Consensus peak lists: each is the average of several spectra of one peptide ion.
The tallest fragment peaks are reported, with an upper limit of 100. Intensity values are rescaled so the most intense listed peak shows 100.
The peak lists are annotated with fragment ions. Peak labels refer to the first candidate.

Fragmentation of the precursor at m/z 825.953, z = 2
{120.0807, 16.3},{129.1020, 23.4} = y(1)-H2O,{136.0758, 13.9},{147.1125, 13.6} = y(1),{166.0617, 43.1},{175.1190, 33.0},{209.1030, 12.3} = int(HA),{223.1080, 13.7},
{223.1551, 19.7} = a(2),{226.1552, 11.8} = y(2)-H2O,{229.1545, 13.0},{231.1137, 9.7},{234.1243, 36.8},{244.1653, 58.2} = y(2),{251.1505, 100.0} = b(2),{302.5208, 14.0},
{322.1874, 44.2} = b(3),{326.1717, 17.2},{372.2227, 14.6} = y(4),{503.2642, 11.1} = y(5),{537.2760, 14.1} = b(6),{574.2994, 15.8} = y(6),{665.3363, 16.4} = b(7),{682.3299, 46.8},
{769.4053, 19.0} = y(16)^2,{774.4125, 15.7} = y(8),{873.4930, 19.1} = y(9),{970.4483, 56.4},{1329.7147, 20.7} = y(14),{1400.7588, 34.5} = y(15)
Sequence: IHASGAQIVTVAMGAPK - 99%
Mods: none; Bonds covered: 12 of 16; Stretches of unproven order: S4-A6, T10-V11, G14-A15

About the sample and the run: The biological material was derived from Escherichia coli. Ion dissociation was performed by HCD.